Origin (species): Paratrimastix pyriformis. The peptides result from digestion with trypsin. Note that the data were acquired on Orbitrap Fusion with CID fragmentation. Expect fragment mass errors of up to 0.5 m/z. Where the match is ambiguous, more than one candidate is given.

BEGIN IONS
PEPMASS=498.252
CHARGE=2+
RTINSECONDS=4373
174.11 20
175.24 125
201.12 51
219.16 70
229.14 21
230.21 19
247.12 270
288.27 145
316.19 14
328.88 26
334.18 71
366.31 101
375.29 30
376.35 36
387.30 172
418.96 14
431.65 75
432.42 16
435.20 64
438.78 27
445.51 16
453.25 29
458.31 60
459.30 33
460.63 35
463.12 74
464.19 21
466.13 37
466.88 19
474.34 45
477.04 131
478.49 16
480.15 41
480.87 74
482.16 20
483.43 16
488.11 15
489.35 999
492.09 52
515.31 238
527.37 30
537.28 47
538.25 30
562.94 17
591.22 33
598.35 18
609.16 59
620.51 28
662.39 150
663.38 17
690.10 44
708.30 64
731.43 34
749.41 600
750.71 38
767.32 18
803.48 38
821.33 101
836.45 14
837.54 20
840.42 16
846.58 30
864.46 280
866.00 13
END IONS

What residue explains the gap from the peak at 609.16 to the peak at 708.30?
Peak-to-peak difference 99.14; matches valine (V), residue mass 99.07.

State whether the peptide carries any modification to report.
No, there is none to report.

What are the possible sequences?
MDSFQVIR (prob. 99%)

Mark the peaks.
y1 at 175.24, y2 at 288.27, y3 at 387.30, y4 at 515.31, y5 at 662.39, y6 at 749.41, y6++ at 375.29, y7 at 864.46, b2 at 247.12, b3 at 334.18, b5 at 609.16, b6 at 708.30, b7 at 821.33, y6-H2O at 731.43, y6-H2O++ at 366.31, b2-H2O at 229.14, b4-H2O at 463.12, b5-H2O at 591.22, a2 at 219.16, prec-H2O++ at 489.35, b4-H2O isotope at 464.19, y5 isotope at 663.38

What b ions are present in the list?
b2, b3, b5, b6 and b7.

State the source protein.
60S ribosomal protein L25 (PAPYR_9730, A0ABQ8UET1), residues 45 to 52.

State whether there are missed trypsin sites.
No, none.